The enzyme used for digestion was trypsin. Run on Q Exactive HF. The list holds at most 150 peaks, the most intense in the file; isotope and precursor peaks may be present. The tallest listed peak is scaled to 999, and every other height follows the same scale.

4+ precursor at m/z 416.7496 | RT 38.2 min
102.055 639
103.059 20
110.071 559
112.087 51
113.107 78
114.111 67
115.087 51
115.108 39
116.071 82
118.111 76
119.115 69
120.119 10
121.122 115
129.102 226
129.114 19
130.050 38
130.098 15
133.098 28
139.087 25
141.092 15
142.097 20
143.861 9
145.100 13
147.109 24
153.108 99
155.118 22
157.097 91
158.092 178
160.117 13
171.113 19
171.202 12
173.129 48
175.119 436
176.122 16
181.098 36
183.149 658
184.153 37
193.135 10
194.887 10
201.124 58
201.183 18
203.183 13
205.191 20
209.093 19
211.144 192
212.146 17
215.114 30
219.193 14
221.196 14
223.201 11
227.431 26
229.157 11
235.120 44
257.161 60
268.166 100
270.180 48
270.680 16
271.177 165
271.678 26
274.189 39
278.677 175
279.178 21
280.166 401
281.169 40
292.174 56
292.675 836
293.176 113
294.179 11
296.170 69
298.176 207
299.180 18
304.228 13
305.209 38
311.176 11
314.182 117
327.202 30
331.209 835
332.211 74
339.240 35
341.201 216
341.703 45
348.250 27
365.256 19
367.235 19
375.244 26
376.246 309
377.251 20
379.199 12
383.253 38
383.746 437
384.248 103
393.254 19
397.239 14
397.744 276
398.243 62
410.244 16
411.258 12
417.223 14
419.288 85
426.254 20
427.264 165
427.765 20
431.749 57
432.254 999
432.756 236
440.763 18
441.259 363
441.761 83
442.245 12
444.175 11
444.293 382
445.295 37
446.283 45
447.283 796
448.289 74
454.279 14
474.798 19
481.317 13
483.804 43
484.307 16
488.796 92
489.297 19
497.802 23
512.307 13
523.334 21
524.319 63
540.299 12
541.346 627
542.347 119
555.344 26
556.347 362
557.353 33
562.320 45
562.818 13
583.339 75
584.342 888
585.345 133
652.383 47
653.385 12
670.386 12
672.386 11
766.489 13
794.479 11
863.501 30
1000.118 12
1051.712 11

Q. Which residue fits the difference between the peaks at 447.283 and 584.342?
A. Here the gap is 137.059, a match for histidine (H) with its residue mass of 137.059.

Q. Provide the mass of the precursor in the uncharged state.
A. Neutral mass: 1662.969 Da; formula: (m/z − 1.00728) × 4.

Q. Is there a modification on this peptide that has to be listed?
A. Yes, an iTRAQ 8-plex tag on the N-terminus.

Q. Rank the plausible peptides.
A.
1. (+304.21)-AAHPLSIEPIGVR (prob. 99%)

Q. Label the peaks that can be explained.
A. 175.119 [y(1)]; 274.189 [y(2)]; 331.209 [y(3)]; 444.293 [y(4)]; 541.346 [y(5)]; 271.177 [y(5)++]; 670.386 [y(6)]; 376.246 [b(1)]; 447.283 [b(2)]; 584.342 [b(3)]; 292.675 [b(3)++]; 341.201 [b(4)++]; 794.479 [b(5)]; 397.744 [b(5)++]; 441.259 [b(6)++]; 497.802 [b(7)++]; 562.320 [b(8)++]; 158.092 [y(1)-NH3]; 257.161 [y(2)-NH3]; 314.182 [y(3)-NH3]; 427.264 [y(4)-NH3]; 524.319 [y(5)-NH3]; 652.383 [y(6)-H2O]; 863.501 [b(6)-H2O]; 432.254 [b(6)-H2O++]; 488.796 [b(7)-H2O++]; 348.250 [a(1)]; 419.288 [a(2)]; 556.347 [a(3)]; 766.489 [a(5)]; 129.102 [int. GV-CO]; 157.097 [int. GV]; 171.113 [int. IG]; 173.129 [int. LS-CO]; 183.149 [int. PL-CO]; 201.124 [int. LS]; 211.144 [int. PL]; 235.120 [int. HP]; 268.166 [int. PIG]; 270.180 [int. IGV]; 280.166 [int. PLS-H2O]; 298.176 [int. PLS]; 367.235 [int. PIGV]; 411.258 [int. PLSI]; 540.299 [int. PLSIE]; 102.055 [imm E]; 110.071 [imm H]; 112.087 [imm R-NH3]; 129.114 [imm R]; 305.209 [intact tag]; 113.107 [reporter ion]; 114.111 [reporter ion]; 115.108 [reporter ion]; 118.111 [reporter ion]; 119.115 [reporter ion]; 120.119 [reporter ion]; 121.122 [reporter ion]; 103.059 [imm E 13C]; 176.122 [y(1) 13C]; 184.153 [int. PL-CO 13C]; 212.146 [int. PL 13C]; 271.678 [y(5)++ 13C]; 281.169 [int. PLS-H2O 13C]; 293.176 [b(3)++ 13C]; 299.180 [int. PLS 13C]; 332.211 [y(3) 13C]; 341.703 [b(4)++ 13C]; 377.251 [b(1) 13C]; 398.243 [b(5)++ 13C]; 432.756 [b(6)-H2O++ 13C]; 441.761 [b(6)++ 13C]; 445.295 [y(4) 13C]; 448.289 [b(2) 13C]; 489.297 [b(7)-H2O++ 13C]; 542.347 [y(5) 13C]; 557.353 [a(3) 13C]; 562.818 [b(8)++ 13C]; 585.345 [b(3) 13C]; 653.385 [y(6)-H2O 13C]

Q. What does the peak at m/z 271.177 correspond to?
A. The peak at m/z 271.177 is the ion y(5)++, which here means the last 5 residues (PIGVR), charge 2+.

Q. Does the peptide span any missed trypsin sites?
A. No.

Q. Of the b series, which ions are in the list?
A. b1, b2, b3, b4, b5, b6, b7 and b8.

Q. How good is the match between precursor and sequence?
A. The error is -1.9 ppm relative to the theoretical m/z of 416.7504.